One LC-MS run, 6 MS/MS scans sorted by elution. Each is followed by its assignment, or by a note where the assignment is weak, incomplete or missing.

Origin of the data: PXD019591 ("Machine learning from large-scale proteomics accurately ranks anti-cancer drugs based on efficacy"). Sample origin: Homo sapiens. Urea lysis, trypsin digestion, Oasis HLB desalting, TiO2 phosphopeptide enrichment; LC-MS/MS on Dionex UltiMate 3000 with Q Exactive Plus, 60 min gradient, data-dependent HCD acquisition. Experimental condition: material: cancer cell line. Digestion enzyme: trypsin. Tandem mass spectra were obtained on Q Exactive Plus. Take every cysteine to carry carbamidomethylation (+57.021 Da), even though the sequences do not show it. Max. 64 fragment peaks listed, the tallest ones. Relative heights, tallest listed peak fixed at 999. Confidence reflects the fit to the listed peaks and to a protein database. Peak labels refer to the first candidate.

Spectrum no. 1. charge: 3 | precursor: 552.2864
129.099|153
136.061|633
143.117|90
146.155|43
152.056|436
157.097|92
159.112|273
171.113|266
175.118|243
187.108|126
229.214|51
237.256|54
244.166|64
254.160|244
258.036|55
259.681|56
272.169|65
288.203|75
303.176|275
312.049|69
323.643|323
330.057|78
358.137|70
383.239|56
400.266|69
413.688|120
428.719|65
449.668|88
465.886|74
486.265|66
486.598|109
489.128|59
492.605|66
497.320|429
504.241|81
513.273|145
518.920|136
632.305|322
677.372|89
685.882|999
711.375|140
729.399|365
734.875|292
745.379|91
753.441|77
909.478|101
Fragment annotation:
244.166,y2 +PK
400.266,y3 +R
497.320,y4 +P
753.441,y6 +QQ
734.875,y12++
187.108,b2 +VS
383.239,y3-NH3
685.882,y12-H3PO4++
729.399,y13-H3PO4++
159.112,a2
Candidate: VSPRPS[Phospho]PTQQPRPK (55%); VSPRPSPT[Phospho]QQPRPK (35%)
The fragments leave the site open.
Observed mass: 1653.837 Da

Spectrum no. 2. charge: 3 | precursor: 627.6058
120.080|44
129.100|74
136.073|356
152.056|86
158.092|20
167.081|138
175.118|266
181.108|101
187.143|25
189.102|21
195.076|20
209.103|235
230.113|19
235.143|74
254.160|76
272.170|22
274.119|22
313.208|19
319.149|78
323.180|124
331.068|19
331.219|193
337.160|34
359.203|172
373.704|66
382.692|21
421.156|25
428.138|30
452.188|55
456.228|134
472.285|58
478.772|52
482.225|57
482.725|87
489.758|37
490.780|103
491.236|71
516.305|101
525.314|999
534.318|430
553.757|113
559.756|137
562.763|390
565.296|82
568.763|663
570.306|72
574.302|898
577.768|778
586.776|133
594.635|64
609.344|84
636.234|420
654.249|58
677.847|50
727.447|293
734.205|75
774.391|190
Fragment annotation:
175.118,y1 +R
727.447,y7
574.302,y10++ +PRS[Phospho]
209.103,b2 +HA
337.160,b3 +Q
452.188,b4 +D
734.205,b6 +S[Phospho]D
158.092,y1-NH3
525.314,y10-H3PO4++
565.296,y10-H2O++
319.149,b3-H2O
636.234,b6-H3PO4
181.108,a2
421.156,internal PRS[Phospho]
Candidate: HAQDS[Phospho]DPRS[Phospho]PTLGIAR (90%)
Modified residues: phosphorylation on S5 and phosphorylation on S9; Error: -1.2 ppm; Backbone bonds with an ion: 6 of 15; Observed mass: 1879.796 Da; Order not shown by the fragments: H1-A2, S5-D6, P7-S9, P10-A15

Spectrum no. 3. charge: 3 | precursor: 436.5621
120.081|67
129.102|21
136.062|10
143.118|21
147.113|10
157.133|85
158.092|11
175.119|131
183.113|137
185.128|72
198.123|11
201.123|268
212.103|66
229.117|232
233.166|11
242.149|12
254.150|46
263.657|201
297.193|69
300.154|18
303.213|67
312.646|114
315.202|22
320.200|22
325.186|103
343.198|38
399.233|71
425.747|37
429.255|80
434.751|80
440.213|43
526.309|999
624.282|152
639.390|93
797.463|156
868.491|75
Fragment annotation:
175.119,y1 +R
303.213,y2 +K
624.282,y5 +PGS[Phospho]
312.646,y5++
229.117,b2 +LD
158.092,y1-NH3
429.255,y4-H3PO4
526.309,y5-H3PO4
263.657,y5-H3PO4++
639.390,y6-H3PO4
320.200,y6-H3PO4++
797.463,y8-H3PO4
399.233,y8-H3PO4++
868.491,y9-H3PO4
434.751,y9-H3PO4++
201.123,a2
157.133,internal LA-CO
185.128,internal LA
242.149,internal LAG
300.154,internal DLA
343.198,internal LAGT
Candidate: LDLAGTLPGS[Phospho]KR (99%)
Modified residues: phosphorylation on S10; Error: -0.1 ppm; Backbone bonds with an ion: 4 of 11; Observed mass: 1306.664 Da; Order not shown by the fragments: L1-D2, L3-L7, P8-S10

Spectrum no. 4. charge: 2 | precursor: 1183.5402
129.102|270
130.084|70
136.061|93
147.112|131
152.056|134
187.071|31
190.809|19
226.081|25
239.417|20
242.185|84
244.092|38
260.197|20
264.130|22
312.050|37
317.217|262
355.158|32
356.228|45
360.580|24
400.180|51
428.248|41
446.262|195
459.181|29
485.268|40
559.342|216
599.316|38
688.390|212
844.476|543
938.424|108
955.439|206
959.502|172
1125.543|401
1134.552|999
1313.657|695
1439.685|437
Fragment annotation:
147.112,y1 +K
260.197,y2 +L
317.217,y3 +G
446.262,y4 +E
559.342,y5 +L
688.390,y6 +E
844.476,y8 +GV
959.502,y9 +D
1313.657,y12 +PQE
242.185,b2 +IK
356.228,b3 +N
485.268,b4 +E
599.316,b5 +N
129.102,y1-H2O
130.084,y1-NH3
428.248,y4-H2O
1439.685,y14-H3PO4
955.439,b9-H3PO4
1134.552,parent-H3PO4++
187.071,internal EG
226.081,internal NE-H2O
244.092,internal NE
355.158,internal PQE
459.181,internal NENT
Candidate: IKNENTEGS[Phospho]PQEDGVELEGLK (95%)
Modified residues: phosphorylation on S9; Error: -1.2 ppm; Backbone bonds with an ion: 13 of 20; Observed mass: 2365.066 Da; Order not shown by the fragments: I1-K2, T6-S9, P10-E12, G14-V15

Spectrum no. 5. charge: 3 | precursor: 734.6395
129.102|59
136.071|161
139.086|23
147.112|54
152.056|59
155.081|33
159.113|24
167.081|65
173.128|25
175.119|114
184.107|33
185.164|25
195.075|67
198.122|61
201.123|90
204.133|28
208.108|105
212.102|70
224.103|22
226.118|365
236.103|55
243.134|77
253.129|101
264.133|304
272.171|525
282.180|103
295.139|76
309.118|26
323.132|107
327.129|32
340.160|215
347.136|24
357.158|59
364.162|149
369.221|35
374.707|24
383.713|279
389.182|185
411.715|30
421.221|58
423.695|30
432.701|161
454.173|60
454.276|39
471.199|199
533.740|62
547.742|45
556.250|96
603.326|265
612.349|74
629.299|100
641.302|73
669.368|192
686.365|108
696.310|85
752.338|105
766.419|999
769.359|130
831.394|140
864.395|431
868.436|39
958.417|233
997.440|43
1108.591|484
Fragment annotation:
175.119,y1 +R
272.171,y2 +P
864.395,y8
432.701,y8++
212.102,b2 +NP
340.160,b3 +Q
471.199,b4 +M
696.310,b6 +PQ
454.276,y4-H3PO4
612.349,y6-H3PO4
669.368,y7-H3PO4
766.419,y8-H3PO4
383.713,y8-H3PO4++
423.695,y8-H2O++
195.075,b2-NH3
323.132,b3-NH3
454.173,b4-NH3
184.107,a2
155.081,internal PG
198.122,internal PQ-CO
226.118,internal PQ
357.158,internal PQM
389.182,internal PQY
Candidate: NPQMPQYSS[Phospho]PQPGSALS[Phospho]PR (65%); NPQMPQYS[Phospho]SPQPGSALS[Phospho]PR (30%)
The fragments leave the site open.
Observed mass: 2200.897 Da

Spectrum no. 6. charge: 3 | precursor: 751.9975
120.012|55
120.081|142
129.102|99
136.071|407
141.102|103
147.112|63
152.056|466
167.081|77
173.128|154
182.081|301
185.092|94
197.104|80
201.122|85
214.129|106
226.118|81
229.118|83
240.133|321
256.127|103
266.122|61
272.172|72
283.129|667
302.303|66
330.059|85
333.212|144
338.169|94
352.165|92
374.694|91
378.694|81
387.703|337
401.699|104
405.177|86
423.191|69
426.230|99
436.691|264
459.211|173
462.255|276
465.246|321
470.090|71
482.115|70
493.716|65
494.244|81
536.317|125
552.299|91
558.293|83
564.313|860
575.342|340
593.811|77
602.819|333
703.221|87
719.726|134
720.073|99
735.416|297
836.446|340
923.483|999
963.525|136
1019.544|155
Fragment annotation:
147.112,y1 +K
333.212,y3 +SV
462.255,y4 +E
575.342,y5 +I
836.446,y7 +NF
923.483,y8 +S
214.129,b2 +GR
129.102,y1-H2O
1019.544,y9-NH3
197.104,b2-NH3
494.244,b6-H3PO4
120.081,Imm-F
Candidate: GRPGS[Phospho]GTSGVDS[Phospho]LSNFIESVK (25%); GRPGS[Phospho]GTS[Phospho]GVDSLSNFIESVK (25%); GRPGS[Phospho]GT[Phospho]SGVDSLSNFIESVK (15%); GRPGSGTS[Phospho]GVDS[Phospho]LSNFIESVK (10%)
The fragments leave the site open.
Observed mass: 2252.971 Da